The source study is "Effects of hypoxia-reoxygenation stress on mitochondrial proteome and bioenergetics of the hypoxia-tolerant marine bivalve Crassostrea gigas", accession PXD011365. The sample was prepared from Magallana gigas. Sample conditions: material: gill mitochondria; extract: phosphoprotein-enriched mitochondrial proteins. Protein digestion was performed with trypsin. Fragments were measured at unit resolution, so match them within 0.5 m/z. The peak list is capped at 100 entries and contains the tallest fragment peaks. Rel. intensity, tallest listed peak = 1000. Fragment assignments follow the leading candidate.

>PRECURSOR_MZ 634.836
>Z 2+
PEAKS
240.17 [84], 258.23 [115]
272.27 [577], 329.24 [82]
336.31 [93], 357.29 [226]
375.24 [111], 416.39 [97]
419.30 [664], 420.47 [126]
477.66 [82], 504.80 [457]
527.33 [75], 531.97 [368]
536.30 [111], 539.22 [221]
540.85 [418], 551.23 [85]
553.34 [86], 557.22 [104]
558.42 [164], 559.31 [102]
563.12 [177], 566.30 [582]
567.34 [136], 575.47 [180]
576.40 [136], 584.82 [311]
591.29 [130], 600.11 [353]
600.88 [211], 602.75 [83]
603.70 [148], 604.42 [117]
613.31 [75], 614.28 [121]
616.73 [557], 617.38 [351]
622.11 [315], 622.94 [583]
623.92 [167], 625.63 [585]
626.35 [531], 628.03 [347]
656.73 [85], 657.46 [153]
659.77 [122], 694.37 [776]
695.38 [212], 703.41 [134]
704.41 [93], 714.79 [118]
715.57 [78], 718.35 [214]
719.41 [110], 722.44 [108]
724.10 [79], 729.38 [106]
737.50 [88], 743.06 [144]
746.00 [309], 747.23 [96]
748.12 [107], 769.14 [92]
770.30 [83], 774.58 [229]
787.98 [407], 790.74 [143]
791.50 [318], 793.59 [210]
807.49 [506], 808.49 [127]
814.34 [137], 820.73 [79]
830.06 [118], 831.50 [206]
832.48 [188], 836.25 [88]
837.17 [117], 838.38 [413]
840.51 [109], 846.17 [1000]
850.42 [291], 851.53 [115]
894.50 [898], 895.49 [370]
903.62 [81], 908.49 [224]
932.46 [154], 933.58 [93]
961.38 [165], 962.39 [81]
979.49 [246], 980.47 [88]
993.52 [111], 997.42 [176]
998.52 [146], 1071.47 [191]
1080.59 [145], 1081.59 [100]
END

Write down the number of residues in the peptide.
Its length is 11 residues.

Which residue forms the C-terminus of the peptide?
Arginine, written R.

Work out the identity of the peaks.
  272.27 y2
  419.30 y3
  566.30 y4
  694.37 y5
  807.49 y6
  894.50 y7
  993.52 y8
  1080.59 y9
  540.85 y9++
  591.29 y10++
  375.24 b4
  703.41 b7
  850.42 b8
  997.42 b9
  357.29 b4-H2O
  979.49 b9-H2O
  625.63 precursor-H2O++
  420.47 y3 M+1
  567.34 y4 M+1
  695.38 y5 M+1
  808.49 y6 M+1
  851.53 b8 M+1
  895.49 y7 M+1
  1081.59 y9 M+1

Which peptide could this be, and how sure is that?
STSVSLQFFPR (99%)

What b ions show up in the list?
b4, b7, b8 and b9.